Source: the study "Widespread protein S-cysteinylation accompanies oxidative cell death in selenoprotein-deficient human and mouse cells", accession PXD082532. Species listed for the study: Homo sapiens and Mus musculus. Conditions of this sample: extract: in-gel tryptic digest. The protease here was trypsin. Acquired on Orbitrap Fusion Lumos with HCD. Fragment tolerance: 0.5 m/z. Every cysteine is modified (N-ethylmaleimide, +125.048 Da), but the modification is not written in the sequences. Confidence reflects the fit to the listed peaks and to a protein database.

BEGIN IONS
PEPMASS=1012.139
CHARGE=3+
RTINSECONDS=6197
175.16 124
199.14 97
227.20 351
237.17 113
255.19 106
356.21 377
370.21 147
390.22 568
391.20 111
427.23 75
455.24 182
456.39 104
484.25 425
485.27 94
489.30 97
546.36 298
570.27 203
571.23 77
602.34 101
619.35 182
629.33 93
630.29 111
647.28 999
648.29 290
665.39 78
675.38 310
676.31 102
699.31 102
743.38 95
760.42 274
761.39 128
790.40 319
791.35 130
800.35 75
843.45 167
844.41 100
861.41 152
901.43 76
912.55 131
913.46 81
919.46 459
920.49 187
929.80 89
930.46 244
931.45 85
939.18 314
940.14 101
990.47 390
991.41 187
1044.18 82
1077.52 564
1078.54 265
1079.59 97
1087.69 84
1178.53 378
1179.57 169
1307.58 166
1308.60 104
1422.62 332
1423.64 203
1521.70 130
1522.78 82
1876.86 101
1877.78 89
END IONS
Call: [+42.0106]-VLDNYLTSPLPEEVDETSAEDEGVSQR [moderate]
Observed mass: 3033.395 Da
Fragment annotation: y(1) = 175.16 | a(2) = 227.20 | b(2)-H2O = 237.17 | b(2) = 255.19 | b(3) = 370.21 | y(3) = 390.22 | y(3) M+1 = 391.20 | b(4) = 484.25 | b(4) M+1 = 485.27 | y(4) = 489.30 | y(5) = 546.36 | a(5) = 619.35 | b(5)-H2O = 629.33 | b(5)-NH3 = 630.29 | b(5) = 647.28 | b(5) M+1 = 648.29 | y(6) = 675.38 | y(6) M+1 = 676.31 | b(6)-NH3 = 743.38 | b(6) = 760.42 | y(7) = 790.40 | y(7) M+1 = 791.35 | b(7)-H2O = 843.45 | b(7) = 861.41 | y(8)-H2O = 901.43 | y(8) = 919.46 | y(8) M+1 = 920.49 | y(17) 2+ = 939.18 | y(9) = 990.47 | y(9) M+1 = 991.41 | y(19) 2+ = 1044.18 | y(10) = 1077.52 | y(10) M+1 = 1078.54 | y(20) 2+ = 1087.69 | y(11) = 1178.53 | y(11) M+1 = 1179.57 | y(12) = 1307.58 | y(12) M+1 = 1308.60 | y(13) = 1422.62 | y(13) M+1 = 1423.64 | y(14) = 1521.70 | y(14) M+1 = 1522.78 | y(17) = 1876.86 | y(17) M+1 = 1877.78